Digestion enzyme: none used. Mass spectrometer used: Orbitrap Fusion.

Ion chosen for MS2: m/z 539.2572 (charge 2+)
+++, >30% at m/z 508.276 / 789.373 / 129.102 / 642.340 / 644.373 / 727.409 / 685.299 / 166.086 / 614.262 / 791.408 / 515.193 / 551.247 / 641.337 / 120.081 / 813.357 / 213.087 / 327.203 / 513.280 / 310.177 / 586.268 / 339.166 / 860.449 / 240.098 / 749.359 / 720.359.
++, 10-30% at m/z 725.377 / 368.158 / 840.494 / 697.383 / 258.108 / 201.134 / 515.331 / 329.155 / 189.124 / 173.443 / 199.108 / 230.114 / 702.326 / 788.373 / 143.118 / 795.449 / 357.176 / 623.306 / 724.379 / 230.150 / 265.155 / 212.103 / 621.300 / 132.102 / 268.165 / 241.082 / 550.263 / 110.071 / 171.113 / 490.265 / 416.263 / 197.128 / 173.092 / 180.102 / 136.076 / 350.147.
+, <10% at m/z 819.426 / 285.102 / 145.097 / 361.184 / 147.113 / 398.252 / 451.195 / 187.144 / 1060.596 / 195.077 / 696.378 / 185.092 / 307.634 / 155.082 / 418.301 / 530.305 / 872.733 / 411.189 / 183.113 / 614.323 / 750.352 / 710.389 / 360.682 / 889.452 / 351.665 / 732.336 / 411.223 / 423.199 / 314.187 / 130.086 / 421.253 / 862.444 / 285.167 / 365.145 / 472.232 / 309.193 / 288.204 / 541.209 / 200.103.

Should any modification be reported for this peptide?
Yes, namely oxidation on M4.

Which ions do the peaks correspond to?
166.09 -> y1, 265.16 -> y2, 368.16 -> b3, 515.19 -> b4, 614.26 -> b5, 307.63 -> b5^2, 685.30 -> b6, 813.36 -> b7, 213.09 -> b2-18, 350.15 -> b3-18, 451.20 -> b4-64, 550.26 -> b5-64, 621.30 -> b6-64, 749.36 -> b7-64, 586.27 -> a5, 110.07 -> imm(H), 120.08 -> imm(F)

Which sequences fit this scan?
TEHM(+15.99)VAQVF (prob. 0.99)
Further peaks fit a co-eluting peptide: RQIDQM(+15.99)VGL/2 at m/z 538.28, with 132.10 -> y1, 189.12 -> y2, 285.17 -> b2, 398.25 -> b3, 513.28 -> b4, 641.34 -> b5, 788.37 -> b6